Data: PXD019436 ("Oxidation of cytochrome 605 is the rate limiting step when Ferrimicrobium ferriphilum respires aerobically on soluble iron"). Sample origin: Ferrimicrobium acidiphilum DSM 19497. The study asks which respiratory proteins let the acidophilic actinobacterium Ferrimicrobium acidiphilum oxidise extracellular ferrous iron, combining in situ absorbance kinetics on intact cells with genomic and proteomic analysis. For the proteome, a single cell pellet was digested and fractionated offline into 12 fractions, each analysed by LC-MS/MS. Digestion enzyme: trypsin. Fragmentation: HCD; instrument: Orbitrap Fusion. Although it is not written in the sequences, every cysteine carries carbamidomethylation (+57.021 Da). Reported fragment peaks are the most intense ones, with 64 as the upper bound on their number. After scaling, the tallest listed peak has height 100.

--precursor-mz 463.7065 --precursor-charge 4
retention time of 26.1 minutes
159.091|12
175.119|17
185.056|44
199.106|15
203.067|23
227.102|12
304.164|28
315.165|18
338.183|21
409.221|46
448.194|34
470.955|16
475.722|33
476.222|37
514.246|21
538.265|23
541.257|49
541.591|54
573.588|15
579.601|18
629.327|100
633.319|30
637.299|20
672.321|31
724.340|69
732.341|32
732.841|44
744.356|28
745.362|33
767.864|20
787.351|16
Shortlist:
* DDSAGYRHPEWEAYR [0.99]
Theoretical neutral mass: 1850.7972 Da
Mass error: -0.2 ppm
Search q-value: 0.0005
Observed mass: 1850.797 Da
Order taken from the database: G5-H8, P9-E10
Fragment matches: 724.340 [y5], 541.591 [y13+++ isotope], 541.257 [y13+++], 409.221 [y3], 732.841 [y11++ isotope], 476.222 [y7++ isotope], 475.722 [y7++], 732.341 [y11++], 203.067 [a2], 538.265 [y4], 338.183 [y2], 767.864 [y12++], 579.601 [y14+++], 175.119 [y1], 159.091 [W immonium]